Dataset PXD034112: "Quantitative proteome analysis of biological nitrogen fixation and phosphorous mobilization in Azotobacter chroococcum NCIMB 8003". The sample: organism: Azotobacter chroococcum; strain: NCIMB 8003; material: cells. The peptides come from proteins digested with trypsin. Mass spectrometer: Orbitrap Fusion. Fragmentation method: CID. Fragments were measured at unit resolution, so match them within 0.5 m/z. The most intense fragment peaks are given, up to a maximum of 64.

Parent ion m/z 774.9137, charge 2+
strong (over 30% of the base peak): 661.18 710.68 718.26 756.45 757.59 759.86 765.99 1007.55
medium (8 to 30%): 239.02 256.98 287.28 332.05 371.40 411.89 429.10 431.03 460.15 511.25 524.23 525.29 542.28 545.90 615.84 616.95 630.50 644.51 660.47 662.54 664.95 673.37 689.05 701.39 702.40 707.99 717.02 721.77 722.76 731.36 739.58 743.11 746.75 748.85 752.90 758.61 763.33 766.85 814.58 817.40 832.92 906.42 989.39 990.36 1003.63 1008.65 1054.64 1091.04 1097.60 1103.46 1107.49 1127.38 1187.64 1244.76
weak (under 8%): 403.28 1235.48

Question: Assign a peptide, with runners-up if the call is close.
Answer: EGQKVTFEAVQGQK
Reliability: 99%

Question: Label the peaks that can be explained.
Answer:
287.28 a3
332.05 y3
460.15 y4
524.23 b5-H2O
542.28 b5
630.50 y6
710.68 y13^2
765.99 prec-H2O^2
906.42 y8
1007.55 y9
1008.65 y9 isotope

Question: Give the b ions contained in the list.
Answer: b5.

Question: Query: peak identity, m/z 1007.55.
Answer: The ion observed at m/z 1007.55 is y9. It represents the last 9 residues (TFEAVQGQK), charge 1+.

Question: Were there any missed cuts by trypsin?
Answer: 1; cleavage was missed after K4.